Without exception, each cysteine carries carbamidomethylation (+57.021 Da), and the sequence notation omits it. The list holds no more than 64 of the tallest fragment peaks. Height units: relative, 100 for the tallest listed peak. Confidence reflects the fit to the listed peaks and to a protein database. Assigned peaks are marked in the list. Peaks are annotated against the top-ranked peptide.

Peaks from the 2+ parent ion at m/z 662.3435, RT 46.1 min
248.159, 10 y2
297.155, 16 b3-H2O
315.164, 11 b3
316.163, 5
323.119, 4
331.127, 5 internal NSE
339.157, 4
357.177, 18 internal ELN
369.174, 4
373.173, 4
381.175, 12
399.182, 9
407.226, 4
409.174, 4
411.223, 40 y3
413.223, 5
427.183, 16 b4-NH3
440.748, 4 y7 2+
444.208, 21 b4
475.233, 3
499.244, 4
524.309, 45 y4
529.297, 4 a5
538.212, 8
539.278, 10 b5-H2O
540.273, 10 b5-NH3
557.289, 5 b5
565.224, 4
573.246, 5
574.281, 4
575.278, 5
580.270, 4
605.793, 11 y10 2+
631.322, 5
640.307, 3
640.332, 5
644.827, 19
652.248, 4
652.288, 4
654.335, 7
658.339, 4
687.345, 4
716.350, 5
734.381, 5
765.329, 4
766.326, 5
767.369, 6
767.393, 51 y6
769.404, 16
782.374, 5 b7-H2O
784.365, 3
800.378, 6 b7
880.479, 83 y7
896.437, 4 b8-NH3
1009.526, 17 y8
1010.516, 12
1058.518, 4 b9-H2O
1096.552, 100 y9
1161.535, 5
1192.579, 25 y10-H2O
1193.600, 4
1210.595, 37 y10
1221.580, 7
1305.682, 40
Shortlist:
  LNSELNEIYTK (secure, 99%)
Monoisotopic mass: 1322.6718 Da | Mass error: +0.5 ppm | Bond coverage: 8 of 10 | Species: Flavobacterium johnsoniae | Observed mass: 1322.672 Da

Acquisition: The sample was prepared from Flavobacterium johnsoniae. Sample details: medium: CYE medium. Digestion enzyme: trypsin. The mass spectrometer was timsTOF Pro.